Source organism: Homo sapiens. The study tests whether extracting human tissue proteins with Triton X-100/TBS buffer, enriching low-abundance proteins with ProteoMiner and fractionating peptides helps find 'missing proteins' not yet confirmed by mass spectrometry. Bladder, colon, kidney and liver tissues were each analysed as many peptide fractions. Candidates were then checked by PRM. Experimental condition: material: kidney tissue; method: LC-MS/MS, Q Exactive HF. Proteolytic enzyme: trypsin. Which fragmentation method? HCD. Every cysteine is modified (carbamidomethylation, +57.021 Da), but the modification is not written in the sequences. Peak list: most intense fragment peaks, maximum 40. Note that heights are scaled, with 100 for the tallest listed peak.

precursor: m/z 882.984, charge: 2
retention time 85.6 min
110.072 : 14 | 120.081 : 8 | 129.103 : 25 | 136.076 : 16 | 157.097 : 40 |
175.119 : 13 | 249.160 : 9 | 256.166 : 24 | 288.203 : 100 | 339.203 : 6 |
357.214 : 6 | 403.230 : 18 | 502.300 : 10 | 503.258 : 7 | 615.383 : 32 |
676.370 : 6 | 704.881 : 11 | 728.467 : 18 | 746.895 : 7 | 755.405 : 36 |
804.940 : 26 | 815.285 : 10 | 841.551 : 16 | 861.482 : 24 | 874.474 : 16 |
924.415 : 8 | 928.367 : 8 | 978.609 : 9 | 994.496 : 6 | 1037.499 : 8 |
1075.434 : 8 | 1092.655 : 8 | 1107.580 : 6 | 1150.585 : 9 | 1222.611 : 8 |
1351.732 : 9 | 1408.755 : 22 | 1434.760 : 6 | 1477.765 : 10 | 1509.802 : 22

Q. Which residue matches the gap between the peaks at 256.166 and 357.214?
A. The gap amounts to 101.048; the matching residue is threonine (T) at residue mass 101.048.

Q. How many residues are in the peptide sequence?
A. The peptide has 16 residues.

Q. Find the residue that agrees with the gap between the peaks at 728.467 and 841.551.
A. The spacing comes out at 113.084. That corresponds to leucine or isoleucine (L/I), residue mass 113.084.

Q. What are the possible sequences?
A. (carb)-IVTGGSDNHLILVDLR, near certain

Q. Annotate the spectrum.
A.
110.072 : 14 [imm H] | 120.081 : 8 [none] | 129.103 : 25 [a1+] | 136.076 : 16 [none] | 157.097 : 40 [b1+] |
175.119 : 13 [y1+] | 249.160 : 9 [none] | 256.166 : 24 [b2+] | 288.203 : 100 [y2+] | 339.203 : 6 [b3-H2O+] |
357.214 : 6 [b3+] | 403.230 : 18 [y3+] | 502.300 : 10 [y4+] | 503.258 : 7 [none] | 615.383 : 32 [y5+] |
676.370 : 6 [y12++] | 704.881 : 11 [y13++] | 728.467 : 18 [y6+] | 746.895 : 7 [y14-NH3++] | 755.405 : 36 [y14++] |
804.940 : 26 [y15++] | 815.285 : 10 [none] | 841.551 : 16 [y7+] | 861.482 : 24 [none] | 874.474 : 16 [precursor-NH3++] |
924.415 : 8 [b9+] | 928.367 : 8 [none] | 978.609 : 9 [y8+] | 994.496 : 6 [none] | 1037.499 : 8 [b10+] |
1075.434 : 8 [none] | 1092.655 : 8 [y9+] | 1107.580 : 6 [none] | 1150.585 : 9 [b11+] | 1222.611 : 8 [none] |
1351.732 : 9 [y12+] | 1408.755 : 22 [y13+] | 1434.760 : 6 [none] | 1477.765 : 10 [b14+] | 1509.802 : 22 [y14+]

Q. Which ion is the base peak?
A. That peak, m/z 288.203, is y2+: the last 2 residues (LR), charge 1+.

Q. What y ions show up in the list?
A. y1, y2, y3, y4, y5, y6, y7, y8, y9, y12, y13, y14 and y15.

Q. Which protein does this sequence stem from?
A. Serine hydroxymethyltransferase, cytosolic (SHMT1, P34896), residues 349 to 364.